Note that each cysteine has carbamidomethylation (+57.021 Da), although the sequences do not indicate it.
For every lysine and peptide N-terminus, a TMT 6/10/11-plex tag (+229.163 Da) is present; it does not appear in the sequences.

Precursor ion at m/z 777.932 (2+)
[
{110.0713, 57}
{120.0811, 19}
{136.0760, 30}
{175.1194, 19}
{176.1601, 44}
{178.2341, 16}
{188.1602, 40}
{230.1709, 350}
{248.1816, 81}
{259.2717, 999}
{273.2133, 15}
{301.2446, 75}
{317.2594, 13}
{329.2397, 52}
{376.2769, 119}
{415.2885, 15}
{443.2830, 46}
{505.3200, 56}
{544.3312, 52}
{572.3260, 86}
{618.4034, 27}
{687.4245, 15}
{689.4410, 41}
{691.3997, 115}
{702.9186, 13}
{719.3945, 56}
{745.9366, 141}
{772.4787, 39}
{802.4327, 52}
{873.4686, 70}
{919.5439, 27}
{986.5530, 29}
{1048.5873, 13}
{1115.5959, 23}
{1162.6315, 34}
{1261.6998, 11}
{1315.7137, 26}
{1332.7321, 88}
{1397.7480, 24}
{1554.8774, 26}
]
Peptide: VNEFM(ox)AIEK, 99%
PTMs: oxidation on M5; Theoretical neutral mass: 1553.8529 Da; Bond coverage: 8 of 8; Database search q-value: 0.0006; From protein: Aminodeoxychorismate synthase component 1 (pabB, P28820); Location: 334-342; Protein's organism: Bacillus subtilis
Interpreted peaks:
m/z 376.28: y1 +K
m/z 505.32: y2 +E
m/z 618.40: y3 +I
m/z 689.44: y4 +A
m/z 329.24: b1 +V
m/z 443.28: b2 +N
m/z 572.33: b3 +E
m/z 719.39: b4 +F
m/z 772.48: y5-CH4SO
m/z 919.54: y6-CH4SO
m/z 1048.59: y7-CH4SO
m/z 1162.63: y8-CH4SO
m/z 802.43: b5-CH4SO
m/z 873.47: b6-CH4SO
m/z 986.55: b7-CH4SO
m/z 1115.60: b8-CH4SO
m/z 301.24: a1
m/z 415.29: a2
m/z 544.33: a3
m/z 691.40: a4
m/z 745.94: p-CH4SO^2
m/z 120.08: immonium F
m/z 230.17: cleaved tag

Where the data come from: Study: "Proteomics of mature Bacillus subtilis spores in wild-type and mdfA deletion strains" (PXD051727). The biological material was derived from Bacillus subtilis PY79. The sample: strain: PY79; material: mature spores; extract: high pH reversed-phase peptide fraction; fraction: 4. The enzyme used for digestion was trypsin. The data come from Orbitrap Fusion.